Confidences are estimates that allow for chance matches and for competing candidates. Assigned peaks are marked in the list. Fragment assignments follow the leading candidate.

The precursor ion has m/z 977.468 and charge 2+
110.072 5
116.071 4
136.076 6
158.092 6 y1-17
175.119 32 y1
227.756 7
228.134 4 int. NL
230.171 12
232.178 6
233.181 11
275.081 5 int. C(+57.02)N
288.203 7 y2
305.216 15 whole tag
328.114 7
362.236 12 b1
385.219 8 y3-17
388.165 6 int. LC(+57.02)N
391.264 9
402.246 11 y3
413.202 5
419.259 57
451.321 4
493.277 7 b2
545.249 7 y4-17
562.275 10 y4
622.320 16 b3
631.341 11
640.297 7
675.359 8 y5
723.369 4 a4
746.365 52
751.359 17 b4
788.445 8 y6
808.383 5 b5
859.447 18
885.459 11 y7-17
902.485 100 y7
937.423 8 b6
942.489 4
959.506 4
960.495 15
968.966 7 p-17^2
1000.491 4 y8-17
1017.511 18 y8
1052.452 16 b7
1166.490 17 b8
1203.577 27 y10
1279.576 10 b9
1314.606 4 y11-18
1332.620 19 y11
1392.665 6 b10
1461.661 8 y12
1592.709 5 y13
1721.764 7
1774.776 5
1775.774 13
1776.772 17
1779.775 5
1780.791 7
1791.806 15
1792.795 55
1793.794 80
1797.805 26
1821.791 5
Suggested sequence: (+304.21)-GMEEGEDNLLC(+57.02)NLR
Confidence in the match: almost certain, 99%
Mods: a TMTpro tag on the N-terminus and carbamidomethylation on C11; Molecular formula: C73[13C]7H133N21[15N]2O29S2; Cleavages seen: 13 of 13; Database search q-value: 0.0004; Neutral mass: 1952.921 Da; Stretches of unproven order: none

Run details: This one is from Homo sapiens. Sample conditions: material: cells. Cleavage enzyme: trypsin. The technique used to fragment the peptides was HCD.